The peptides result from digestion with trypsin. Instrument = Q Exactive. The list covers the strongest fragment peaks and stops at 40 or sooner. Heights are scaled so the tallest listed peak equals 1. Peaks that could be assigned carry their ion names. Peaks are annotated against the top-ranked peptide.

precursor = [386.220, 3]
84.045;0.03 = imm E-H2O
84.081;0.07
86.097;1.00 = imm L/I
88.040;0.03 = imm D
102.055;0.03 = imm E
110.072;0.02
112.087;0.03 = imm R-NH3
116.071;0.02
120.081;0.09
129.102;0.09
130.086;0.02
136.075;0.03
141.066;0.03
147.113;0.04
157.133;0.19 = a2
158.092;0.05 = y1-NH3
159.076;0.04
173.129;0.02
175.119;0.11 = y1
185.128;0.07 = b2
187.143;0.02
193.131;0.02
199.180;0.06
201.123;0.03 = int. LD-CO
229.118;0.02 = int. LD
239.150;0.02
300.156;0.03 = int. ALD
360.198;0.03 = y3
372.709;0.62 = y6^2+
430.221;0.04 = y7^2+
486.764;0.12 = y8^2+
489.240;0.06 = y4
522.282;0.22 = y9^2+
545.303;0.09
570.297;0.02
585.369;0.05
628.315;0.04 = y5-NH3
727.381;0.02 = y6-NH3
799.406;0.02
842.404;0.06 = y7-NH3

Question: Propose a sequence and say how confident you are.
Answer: IALDVREQGR [very high]

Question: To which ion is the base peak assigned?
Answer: The signal at m/z 86.097 corresponds to imm L/I, namely the immonium ion of leucine or isoleucine.

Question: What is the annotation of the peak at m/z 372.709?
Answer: It is y6^2+ at m/z 372.709: the last 6 residues (VREQGR), charge 2+.

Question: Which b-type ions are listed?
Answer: b2.

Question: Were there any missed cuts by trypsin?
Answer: 1 found, after R6.